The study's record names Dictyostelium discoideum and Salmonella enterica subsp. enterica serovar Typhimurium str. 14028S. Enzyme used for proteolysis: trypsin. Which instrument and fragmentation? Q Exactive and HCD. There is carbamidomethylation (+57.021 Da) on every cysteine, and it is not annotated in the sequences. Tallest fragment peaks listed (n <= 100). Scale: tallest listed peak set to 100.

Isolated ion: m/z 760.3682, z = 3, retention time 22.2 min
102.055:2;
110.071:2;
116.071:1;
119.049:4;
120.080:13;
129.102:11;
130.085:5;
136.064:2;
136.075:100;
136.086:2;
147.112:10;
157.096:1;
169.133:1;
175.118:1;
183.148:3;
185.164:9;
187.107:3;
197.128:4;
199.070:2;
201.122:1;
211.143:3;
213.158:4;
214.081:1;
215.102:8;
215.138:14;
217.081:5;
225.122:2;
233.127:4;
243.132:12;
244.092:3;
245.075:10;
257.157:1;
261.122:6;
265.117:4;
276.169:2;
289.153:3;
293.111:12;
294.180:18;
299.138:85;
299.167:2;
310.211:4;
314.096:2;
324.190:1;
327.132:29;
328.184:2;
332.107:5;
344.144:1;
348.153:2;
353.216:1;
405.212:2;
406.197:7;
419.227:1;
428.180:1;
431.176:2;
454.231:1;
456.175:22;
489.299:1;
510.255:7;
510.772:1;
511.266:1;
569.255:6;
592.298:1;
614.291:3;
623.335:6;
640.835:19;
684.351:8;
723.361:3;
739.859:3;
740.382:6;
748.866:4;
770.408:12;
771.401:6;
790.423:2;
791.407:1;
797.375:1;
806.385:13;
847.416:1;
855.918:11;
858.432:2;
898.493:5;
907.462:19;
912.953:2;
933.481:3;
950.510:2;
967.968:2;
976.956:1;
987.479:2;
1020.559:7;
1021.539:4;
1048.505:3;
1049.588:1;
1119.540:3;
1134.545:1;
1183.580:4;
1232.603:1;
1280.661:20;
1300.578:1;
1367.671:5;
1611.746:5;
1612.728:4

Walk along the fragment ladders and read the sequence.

Converting the precursor at m/z 760.3682 (3+) to neutral mass gives 2278.083 Da.

We read the y series from the C-terminus, starting from water plus a proton (19.018):
y1 147.112: +128.094 = K
y2 294.180: +147.068 = F
y4 510.255: +216.075 = a gap (could be D + T, or E + S, in either order)
y5 623.335: +113.080 = L/I
y6 770.408: +147.073 = F
y7 907.462: +137.054 = H
y8 1020.559: +113.097 = L/I
y10 1280.661: +260.102 = a gap (could be E + M, or L/I + M(+15.99), or P + Y, in either order)
y ion 1611.746: +331.085 = an unread stretch
Mass difference, last y ion to MH+: 667.34 = an unread stretch

b series, read from the N-terminus, starting from a proton (1.007):
b2 327.132: +326.125 = a mass that would fit Y + Y
b3 456.175: +129.043 = E
b4 569.255: +113.080 = L/I

The complement of y 1611.746 lies 99.10 from b 569.255: V

Sequence with mass gaps: [326.125]ELV[331.085][260.102]LHFL[216.075]FK. Leu and Ile weigh the same, so both are written L.

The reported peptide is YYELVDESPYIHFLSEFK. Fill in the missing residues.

326.125 = YY (calculated 326.127)
331.085 = DES (calculated 331.102)
260.102 = PY (calculated 260.116)
216.075 = SE (calculated 216.075)
The peptide's calculated mass is 2278.083 Da.

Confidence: 99%
Annotation:
147.112	y1
294.180	y2
510.255	y4
623.335	y5
770.408	y6
907.462	y7
454.231	y7²⁺
1020.559	y8
510.772	y8²⁺
592.298	y9²⁺
1280.661	y10
640.835	y10²⁺
684.351	y11²⁺
748.866	y12²⁺
1611.746	y13
806.385	y13²⁺
855.918	y14²⁺
327.132	b2
456.175	b3
569.255	b4
129.102	y1-H2O
130.085	y1-NH3
276.169	y2-H2O
405.212	y3-H2O
406.197	y3-NH3
739.859	y12-H2O²⁺
797.375	y13-H2O²⁺
847.416	y14-NH3²⁺
967.968	y16-H2O²⁺
299.138	a2
428.180	a3
185.164	int LV-CO
187.107	int VD-CO
199.070	int ES-H2O
201.122	int LS
213.158	int LV
215.102	int VD
215.138	int EL-CO
217.081	int ES
225.122	int EL-H2O
233.127	int PY-CO
243.132	int EL
245.075	int DE
261.122	int PY
265.117	int YE-CO
293.111	int YE
314.096	int DES-H2O
328.184	int LVD
332.107	int DES
344.144	int VDE
348.153	int SPY
431.176	int VDES
511.266	int PYIH
102.055	immonium E
110.071	immonium H
120.080	immonium F
136.075	immonium Y